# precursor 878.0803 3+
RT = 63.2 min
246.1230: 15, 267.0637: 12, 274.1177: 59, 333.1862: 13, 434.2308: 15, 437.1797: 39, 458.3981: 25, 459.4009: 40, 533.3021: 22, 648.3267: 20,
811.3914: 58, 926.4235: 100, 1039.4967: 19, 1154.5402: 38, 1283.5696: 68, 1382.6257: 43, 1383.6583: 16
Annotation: 333.1862 (y3 +GTR); 434.2308 (y4 +T); 533.3021 (y5 +V); 648.3267 (y6 +D); 811.3914 (y7 +Y); 926.4235 (y8 +D); 1039.4967 (y9 +I); 1154.5402 (y10 +D); 1283.5696 (y11 +E); 1382.6257 (y12 +V); 274.1177 (b2 +SW); 437.1797 (b3 +Y); 246.1230 (a2)
Shortlist: {"SWYVGIEGGGMIVEDIDYDVTGTR": 0.99}
PTMs: none
Elemental formula: C116H174N28O40S
Precursor error: +1.1 ppm
Bonds covered: 12 of 23
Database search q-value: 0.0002
Order taken from the database: S1-W2, V4-I12, G22-R24

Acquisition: Recorded for this sample: organism: biofilm bacterial community (Sphingomonas, Caulobacter, Acidovorax); material: biofilm scraped from pool wall; setting: storage pool for radioactive materials in a nuclear facility. Proteins were digested with trypsin. The mass spectrometer used for acquisition was Q Exactive HF.